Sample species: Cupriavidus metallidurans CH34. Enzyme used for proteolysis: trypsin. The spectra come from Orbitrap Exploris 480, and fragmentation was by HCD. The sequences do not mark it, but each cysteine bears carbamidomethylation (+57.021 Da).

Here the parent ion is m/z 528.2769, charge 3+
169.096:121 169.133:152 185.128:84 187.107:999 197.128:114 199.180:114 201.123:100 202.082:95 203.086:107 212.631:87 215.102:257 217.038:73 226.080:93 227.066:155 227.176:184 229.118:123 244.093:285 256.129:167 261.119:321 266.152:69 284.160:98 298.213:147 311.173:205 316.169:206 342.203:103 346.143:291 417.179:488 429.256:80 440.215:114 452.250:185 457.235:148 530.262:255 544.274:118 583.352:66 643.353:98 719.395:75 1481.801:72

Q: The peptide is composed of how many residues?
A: Peptide length = 15 residues.

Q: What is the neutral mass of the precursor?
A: The neutral mass is 1581.809 Da, from (m/z − 1.00728) × 3.

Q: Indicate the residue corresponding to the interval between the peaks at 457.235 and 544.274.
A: It works out to 87.039, which fits serine (S) (residue mass 87.032).

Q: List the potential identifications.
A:
- DVMALLLDPASPVNQ (prob. 0.99)

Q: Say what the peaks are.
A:
  169.096 internal-PA
  169.133 internal-PV-CO
  185.128 internal-AL
  187.107 a2
  197.128 internal-PV
  199.180 internal-LL-CO
  201.123 internal-LD-CO
  203.086 internal-MA
  215.102 b2
  227.176 internal-LL
  229.118 internal-LD
  244.093 y2-NH3
  256.129 internal-PAS
  261.119 y2
  284.160 internal-SPV
  298.213 internal-ALL
  311.173 internal-PVN
  316.169 internal-MAL
  342.203 internal-LLD
  346.143 b3
  417.179 b4
  440.215 y4-NH3
  452.250 internal-PASPV
  457.235 y4
  530.262 b5
  544.274 y5
  643.353 b6

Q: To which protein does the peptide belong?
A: Sulfur oxidation protein (SoxX) (soxX, Q1LHT5), residues 206 to 220.